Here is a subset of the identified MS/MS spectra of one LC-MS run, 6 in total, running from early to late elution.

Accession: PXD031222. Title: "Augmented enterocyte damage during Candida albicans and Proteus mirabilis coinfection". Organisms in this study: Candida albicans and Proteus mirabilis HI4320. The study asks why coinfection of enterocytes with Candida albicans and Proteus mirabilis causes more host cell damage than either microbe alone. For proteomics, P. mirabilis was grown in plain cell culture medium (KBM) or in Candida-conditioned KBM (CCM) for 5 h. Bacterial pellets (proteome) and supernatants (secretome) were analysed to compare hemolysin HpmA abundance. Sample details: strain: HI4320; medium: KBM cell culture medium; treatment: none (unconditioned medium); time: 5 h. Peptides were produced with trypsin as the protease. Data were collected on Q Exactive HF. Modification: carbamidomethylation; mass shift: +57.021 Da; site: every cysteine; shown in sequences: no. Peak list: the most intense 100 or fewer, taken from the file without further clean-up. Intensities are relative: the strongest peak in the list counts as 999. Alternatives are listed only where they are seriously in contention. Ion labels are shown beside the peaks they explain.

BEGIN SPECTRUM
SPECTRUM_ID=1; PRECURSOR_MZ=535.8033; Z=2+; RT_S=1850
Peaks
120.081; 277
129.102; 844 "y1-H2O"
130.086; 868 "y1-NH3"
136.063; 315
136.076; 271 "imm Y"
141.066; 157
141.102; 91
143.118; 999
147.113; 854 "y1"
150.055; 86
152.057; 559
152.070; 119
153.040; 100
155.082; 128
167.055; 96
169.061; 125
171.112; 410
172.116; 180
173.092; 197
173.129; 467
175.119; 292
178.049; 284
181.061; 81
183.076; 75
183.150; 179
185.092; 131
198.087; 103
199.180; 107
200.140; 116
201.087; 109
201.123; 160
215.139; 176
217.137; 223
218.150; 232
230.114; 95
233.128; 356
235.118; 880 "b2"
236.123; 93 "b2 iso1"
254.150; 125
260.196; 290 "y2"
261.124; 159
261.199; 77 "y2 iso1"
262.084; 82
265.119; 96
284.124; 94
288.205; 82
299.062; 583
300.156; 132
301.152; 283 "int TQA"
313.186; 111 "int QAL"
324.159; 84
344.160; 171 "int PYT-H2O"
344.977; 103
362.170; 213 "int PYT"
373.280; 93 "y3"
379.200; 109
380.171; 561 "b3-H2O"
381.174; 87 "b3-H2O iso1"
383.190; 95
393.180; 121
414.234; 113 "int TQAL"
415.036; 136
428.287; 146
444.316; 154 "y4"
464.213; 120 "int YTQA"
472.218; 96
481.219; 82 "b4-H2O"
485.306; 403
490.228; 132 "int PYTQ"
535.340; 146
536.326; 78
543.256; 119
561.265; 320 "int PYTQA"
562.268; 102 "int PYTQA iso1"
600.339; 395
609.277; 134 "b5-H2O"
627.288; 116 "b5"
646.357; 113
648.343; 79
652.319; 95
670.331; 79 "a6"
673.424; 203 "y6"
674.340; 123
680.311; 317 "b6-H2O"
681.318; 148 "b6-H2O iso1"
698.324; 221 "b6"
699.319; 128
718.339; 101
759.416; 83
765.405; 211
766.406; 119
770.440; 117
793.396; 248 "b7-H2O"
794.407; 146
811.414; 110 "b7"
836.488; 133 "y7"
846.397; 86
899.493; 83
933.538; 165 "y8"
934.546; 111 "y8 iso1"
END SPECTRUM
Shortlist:
1) HPYTQALLK, probability 99%
Calculated mass: 1069.5920 Da; Source protein: ABC-type dipeptide transporter (dppD, B4EZ84); Species: Proteus mirabilis; Observed mass: 1069.592 Da

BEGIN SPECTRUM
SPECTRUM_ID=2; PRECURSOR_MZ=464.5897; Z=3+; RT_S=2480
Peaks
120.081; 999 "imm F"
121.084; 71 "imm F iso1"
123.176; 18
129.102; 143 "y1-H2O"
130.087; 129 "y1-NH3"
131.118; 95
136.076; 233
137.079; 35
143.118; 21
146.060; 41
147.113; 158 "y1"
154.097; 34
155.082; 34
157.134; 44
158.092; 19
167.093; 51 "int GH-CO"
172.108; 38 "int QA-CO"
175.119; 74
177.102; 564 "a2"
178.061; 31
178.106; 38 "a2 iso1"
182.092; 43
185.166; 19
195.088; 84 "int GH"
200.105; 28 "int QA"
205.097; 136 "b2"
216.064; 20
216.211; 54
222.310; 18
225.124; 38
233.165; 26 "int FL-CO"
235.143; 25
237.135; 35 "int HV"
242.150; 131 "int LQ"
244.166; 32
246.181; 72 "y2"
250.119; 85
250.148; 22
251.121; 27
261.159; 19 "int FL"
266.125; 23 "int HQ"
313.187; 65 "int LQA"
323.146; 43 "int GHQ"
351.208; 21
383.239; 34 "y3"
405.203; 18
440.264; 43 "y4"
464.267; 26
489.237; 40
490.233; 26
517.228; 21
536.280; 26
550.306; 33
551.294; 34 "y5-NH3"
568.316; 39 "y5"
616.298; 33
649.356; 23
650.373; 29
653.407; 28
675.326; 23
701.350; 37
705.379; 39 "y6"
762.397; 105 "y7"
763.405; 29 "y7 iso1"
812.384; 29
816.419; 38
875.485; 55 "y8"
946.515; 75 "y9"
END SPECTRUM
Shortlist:
1) GFLQALGHQGHVK, probability 99%
Calculated mass: 1390.7470 Da; Source protein: tRNA threonylcarbamoyladenosine biosynthesis protein TsaE (PMI3361, B4F201); Species: Proteus mirabilis; Observed mass: 1390.747 Da

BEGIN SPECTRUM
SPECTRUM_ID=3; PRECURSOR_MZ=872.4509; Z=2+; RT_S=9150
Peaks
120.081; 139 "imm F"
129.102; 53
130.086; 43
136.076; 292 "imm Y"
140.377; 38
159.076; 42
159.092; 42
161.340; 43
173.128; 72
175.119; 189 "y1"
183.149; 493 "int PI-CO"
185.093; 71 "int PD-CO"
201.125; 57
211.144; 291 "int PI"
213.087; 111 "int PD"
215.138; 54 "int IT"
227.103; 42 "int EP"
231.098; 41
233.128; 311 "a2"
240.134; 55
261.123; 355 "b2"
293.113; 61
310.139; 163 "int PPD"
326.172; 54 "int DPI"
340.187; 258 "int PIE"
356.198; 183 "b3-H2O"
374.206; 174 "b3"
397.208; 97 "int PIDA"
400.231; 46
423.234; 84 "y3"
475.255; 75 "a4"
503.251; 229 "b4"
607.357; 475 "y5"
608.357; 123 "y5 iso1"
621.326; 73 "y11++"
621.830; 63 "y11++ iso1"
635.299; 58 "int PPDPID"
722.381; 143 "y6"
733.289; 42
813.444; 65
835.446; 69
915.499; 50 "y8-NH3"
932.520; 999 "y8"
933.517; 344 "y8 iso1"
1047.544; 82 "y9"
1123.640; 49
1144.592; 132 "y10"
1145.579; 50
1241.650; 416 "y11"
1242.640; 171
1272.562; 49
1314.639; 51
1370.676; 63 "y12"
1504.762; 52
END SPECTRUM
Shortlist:
1) YPIEPPDPIDAITFR, probability 99%
Calculated mass: 1742.8879 Da; Source protein: Phage-related protein (PMI3496, B4F2R2); Species: Proteus mirabilis; Observed mass: 1742.887 Da

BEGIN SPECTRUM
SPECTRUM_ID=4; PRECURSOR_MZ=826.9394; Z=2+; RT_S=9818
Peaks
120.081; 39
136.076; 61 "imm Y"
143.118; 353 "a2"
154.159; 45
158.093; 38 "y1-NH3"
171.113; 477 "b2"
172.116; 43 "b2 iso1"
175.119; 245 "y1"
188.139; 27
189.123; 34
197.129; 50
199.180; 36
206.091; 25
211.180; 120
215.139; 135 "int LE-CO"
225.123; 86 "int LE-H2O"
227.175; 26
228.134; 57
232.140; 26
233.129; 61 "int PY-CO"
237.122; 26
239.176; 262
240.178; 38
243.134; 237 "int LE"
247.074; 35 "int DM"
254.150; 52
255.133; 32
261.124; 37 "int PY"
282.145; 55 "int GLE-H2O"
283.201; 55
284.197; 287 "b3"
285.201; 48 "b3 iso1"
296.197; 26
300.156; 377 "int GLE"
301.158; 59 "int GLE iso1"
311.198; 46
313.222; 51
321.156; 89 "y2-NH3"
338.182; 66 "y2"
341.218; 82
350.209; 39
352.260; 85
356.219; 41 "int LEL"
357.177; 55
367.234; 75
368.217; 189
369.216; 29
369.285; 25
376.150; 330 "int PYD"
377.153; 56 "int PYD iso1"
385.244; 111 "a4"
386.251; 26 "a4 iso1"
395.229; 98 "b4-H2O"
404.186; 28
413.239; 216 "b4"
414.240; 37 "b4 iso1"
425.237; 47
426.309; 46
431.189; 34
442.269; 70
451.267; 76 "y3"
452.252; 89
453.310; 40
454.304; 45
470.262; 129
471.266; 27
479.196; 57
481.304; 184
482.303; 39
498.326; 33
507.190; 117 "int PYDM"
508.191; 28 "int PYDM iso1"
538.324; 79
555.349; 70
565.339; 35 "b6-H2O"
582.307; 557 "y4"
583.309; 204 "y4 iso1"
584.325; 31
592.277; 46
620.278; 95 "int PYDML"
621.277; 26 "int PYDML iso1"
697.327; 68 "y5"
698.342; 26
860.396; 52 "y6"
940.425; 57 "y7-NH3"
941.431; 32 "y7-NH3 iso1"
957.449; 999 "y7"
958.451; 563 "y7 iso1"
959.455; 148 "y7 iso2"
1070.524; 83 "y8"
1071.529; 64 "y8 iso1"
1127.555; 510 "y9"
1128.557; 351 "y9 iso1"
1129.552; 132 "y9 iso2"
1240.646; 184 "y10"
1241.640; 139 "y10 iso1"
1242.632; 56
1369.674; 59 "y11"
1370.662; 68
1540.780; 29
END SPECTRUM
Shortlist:
1) IGLELGLPYDMLYR, probability 99%
Calculated mass: 1651.8644 Da; Source protein: GMP synthase [glutamine-hydrolyzing] (guaA, B4EY59); Species: Proteus mirabilis; Observed mass: 1651.864 Da

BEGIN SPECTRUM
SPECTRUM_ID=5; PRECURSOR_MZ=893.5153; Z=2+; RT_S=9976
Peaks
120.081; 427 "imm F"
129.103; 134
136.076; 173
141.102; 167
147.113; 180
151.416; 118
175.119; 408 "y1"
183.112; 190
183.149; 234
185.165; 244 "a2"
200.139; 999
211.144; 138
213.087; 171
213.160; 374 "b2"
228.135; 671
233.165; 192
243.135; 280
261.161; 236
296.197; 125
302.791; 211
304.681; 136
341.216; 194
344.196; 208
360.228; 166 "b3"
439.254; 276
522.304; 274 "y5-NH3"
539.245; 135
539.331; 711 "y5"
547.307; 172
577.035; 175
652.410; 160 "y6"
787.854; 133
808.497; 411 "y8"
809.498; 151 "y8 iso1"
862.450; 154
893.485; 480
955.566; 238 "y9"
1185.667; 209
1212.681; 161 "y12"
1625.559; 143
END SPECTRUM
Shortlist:
1) VIFLTADAFGVLPPVAR, probability 99%
Calculated mass: 1785.0189 Da; Source protein: Phosphoenolpyruvate carboxykinase (ATP) (pckA, B4F025); Species: Proteus mirabilis; Observed mass: 1785.016 Da

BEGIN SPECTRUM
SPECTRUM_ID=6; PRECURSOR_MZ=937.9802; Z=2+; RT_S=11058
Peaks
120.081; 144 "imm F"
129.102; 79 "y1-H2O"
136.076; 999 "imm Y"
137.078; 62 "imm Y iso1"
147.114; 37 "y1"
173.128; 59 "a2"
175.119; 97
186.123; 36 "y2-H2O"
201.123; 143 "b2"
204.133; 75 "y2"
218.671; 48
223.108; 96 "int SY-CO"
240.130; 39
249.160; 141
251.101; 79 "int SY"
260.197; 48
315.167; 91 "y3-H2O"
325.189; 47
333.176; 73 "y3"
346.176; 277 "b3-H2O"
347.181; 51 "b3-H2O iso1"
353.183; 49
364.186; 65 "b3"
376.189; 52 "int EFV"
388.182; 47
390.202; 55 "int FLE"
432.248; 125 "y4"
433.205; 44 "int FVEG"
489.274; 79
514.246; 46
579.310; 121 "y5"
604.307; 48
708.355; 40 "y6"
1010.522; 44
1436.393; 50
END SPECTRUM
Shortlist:
1) ISYISTGGGAFLEFVEGK, probability 90%
Calculated mass: 1873.9462 Da; Source protein: Phosphoglycerate kinase (pgk, B4EUH8); Species: Proteus mirabilis; Observed mass: 1873.946 Da